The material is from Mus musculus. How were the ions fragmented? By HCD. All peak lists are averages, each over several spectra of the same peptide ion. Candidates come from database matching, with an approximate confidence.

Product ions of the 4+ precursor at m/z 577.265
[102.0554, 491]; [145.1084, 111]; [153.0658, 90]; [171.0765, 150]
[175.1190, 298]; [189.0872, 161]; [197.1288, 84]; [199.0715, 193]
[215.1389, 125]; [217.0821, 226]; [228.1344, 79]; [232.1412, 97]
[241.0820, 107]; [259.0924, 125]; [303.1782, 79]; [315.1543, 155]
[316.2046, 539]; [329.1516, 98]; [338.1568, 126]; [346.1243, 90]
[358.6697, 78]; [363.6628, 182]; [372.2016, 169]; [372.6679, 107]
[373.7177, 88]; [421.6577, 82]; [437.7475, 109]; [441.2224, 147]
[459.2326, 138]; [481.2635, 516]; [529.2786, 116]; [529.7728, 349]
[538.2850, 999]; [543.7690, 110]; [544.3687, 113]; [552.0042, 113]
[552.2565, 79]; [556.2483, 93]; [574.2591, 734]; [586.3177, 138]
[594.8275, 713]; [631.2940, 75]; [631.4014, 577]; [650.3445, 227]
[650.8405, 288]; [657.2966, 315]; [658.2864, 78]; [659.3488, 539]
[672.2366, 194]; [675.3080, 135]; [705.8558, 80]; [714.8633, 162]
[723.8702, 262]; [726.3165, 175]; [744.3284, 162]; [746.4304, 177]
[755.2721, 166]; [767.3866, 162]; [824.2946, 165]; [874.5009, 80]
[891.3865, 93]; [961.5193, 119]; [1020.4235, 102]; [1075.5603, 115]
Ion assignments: 175.1190 y1+ +R, 544.3687 y3+ +PK(+144.10), 631.4014 y4+ +S, 316.2046 y4++, 746.4304 y5+ +D, 373.7177 y5++, 437.7475 y6++ +Q, 961.5193 y7+ +S, 481.2635 y7++, 1075.5603 y8+ +N, 538.2850 y8++, 594.8275 y9++ +L, 659.3488 y10++ +E, 723.8702 y11++ +E, 767.3866 y12++ +S, 232.1412 b1+ +(+144.10)-S, 303.1782 b2+ +A, 672.2366 b5+ +S(+79.97)SD, 529.2786 y8-H2O++, 529.7728 y8-NH3++, 586.3177 y9-NH3++, 650.3445 y10-H2O++, 650.8405 y10-NH3++, 714.8633 y11-H2O++, 372.2016 b3-H3PO4+, 459.2326 b4-H3PO4+, 574.2591 b5-H3PO4+, 675.3080 b6-H3PO4+, 755.2721 b6-H2O+, 891.3865 b8-H3PO4+, 1020.4235 b9-H3PO4+, 171.0765 TS-H2O internal, 189.0872 TS internal, 199.0715 DT-H2O internal, 217.0821 DT internal, 228.1344 LN internal, 241.0820 EE-H2O internal, 259.0924 EE internal, 346.1243 SEE internal, 102.0554 immonium E, 145.1084 whole tag
Candidate: (+144.10)-SAS(+79.97)SDTSEELNSQDSPK(+144.10)R
Match confidence: favoured, 75%
Runners-up: (+144.10)-SASS(+79.97)DTSEELNSQDSPK(+144.10)R - outside chance, 20%
Organism: Mus musculus